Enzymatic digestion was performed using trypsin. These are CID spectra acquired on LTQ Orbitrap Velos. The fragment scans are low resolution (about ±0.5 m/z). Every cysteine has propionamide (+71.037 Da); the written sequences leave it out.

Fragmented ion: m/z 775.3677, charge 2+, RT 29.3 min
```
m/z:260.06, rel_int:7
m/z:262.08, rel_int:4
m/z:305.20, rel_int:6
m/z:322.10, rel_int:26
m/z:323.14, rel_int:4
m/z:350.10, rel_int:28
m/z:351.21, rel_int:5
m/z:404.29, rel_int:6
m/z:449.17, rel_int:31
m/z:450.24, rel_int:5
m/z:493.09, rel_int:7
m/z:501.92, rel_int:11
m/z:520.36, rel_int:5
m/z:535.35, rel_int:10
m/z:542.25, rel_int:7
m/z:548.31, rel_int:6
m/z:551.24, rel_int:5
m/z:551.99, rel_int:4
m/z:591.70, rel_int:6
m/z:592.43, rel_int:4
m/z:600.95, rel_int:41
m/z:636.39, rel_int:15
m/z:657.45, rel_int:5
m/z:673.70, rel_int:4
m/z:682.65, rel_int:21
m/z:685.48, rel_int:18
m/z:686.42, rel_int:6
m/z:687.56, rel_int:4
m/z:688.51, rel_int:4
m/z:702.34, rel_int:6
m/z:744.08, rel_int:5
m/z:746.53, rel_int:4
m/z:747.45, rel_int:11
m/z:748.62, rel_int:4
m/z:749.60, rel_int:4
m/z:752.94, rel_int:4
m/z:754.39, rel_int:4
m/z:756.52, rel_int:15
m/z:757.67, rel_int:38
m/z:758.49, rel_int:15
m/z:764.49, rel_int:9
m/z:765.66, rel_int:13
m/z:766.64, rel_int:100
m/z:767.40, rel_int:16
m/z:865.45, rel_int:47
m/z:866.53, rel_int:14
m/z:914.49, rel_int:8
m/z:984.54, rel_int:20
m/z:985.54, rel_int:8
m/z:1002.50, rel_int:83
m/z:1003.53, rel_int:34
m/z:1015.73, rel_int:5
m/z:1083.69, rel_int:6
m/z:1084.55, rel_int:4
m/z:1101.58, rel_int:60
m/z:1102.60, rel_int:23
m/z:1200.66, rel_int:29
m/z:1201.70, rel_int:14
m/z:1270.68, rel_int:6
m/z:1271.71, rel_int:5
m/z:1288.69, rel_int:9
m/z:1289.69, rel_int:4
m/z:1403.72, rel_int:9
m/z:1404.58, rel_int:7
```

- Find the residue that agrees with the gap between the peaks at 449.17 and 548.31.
  Taking the difference yields 99.14, in agreement with valine (V), residue mass 99.07.

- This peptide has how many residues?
  Length: 13 residues.

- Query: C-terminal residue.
  Lysine, written K.

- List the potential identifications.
  WYVVHTQTGSEDK 99%

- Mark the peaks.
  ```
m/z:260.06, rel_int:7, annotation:?
m/z:262.08, rel_int:4, annotation:y2
m/z:305.20, rel_int:6, annotation:?
m/z:322.10, rel_int:26, annotation:a2
m/z:323.14, rel_int:4, annotation:?
m/z:350.10, rel_int:28, annotation:b2
m/z:351.21, rel_int:5, annotation:b2 iso1
m/z:404.29, rel_int:6, annotation:?
m/z:449.17, rel_int:31, annotation:b3
m/z:450.24, rel_int:5, annotation:b3 iso1
m/z:493.09, rel_int:7, annotation:?
m/z:501.92, rel_int:11, annotation:y9 2+
m/z:520.36, rel_int:5, annotation:a4
m/z:535.35, rel_int:10, annotation:y5
m/z:542.25, rel_int:7, annotation:?
m/z:548.31, rel_int:6, annotation:b4
m/z:551.24, rel_int:5, annotation:y10 2+
m/z:551.99, rel_int:4, annotation:?
m/z:591.70, rel_int:6, annotation:?
m/z:592.43, rel_int:4, annotation:?
m/z:600.95, rel_int:41, annotation:y11 2+
m/z:636.39, rel_int:15, annotation:y6
m/z:657.45, rel_int:5, annotation:a5
m/z:673.70, rel_int:4, annotation:?
m/z:682.65, rel_int:21, annotation:y12 2+
m/z:685.48, rel_int:18, annotation:b5
m/z:686.42, rel_int:6, annotation:b5 iso1
m/z:687.56, rel_int:4, annotation:?
m/z:688.51, rel_int:4, annotation:?
m/z:702.34, rel_int:6, annotation:?
m/z:744.08, rel_int:5, annotation:?
m/z:746.53, rel_int:4, annotation:y7-H2O
m/z:747.45, rel_int:11, annotation:y7-NH3
m/z:748.62, rel_int:4, annotation:y7-NH3 iso1
m/z:749.60, rel_int:4, annotation:?
m/z:752.94, rel_int:4, annotation:?
m/z:754.39, rel_int:4, annotation:?
m/z:756.52, rel_int:15, annotation:?
m/z:757.67, rel_int:38, annotation:?
m/z:758.49, rel_int:15, annotation:?
m/z:764.49, rel_int:9, annotation:y7
m/z:765.66, rel_int:13, annotation:?
m/z:766.64, rel_int:100, annotation:precursor-H2O 2+
m/z:767.40, rel_int:16, annotation:?
m/z:865.45, rel_int:47, annotation:y8
m/z:866.53, rel_int:14, annotation:y8 iso1
m/z:914.49, rel_int:8, annotation:b7
m/z:984.54, rel_int:20, annotation:y9-H2O
m/z:985.54, rel_int:8, annotation:y9-H2O iso1
m/z:1002.50, rel_int:83, annotation:y9
m/z:1003.53, rel_int:34, annotation:y9 iso1
m/z:1015.73, rel_int:5, annotation:?
m/z:1083.69, rel_int:6, annotation:y10-H2O
m/z:1084.55, rel_int:4, annotation:?
m/z:1101.58, rel_int:60, annotation:y10
m/z:1102.60, rel_int:23, annotation:y10 iso1
m/z:1200.66, rel_int:29, annotation:y11
m/z:1201.70, rel_int:14, annotation:y11 iso1
m/z:1270.68, rel_int:6, annotation:b11-H2O
m/z:1271.71, rel_int:5, annotation:?
m/z:1288.69, rel_int:9, annotation:b11
m/z:1289.69, rel_int:4, annotation:b11 iso1
m/z:1403.72, rel_int:9, annotation:b12
m/z:1404.58, rel_int:7, annotation:b12 iso1
```

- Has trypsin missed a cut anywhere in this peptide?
  No, none.

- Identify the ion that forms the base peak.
  You are looking at precursor-H2O 2+ at m/z 766.64, which corresponds to the whole peptide after loss of water.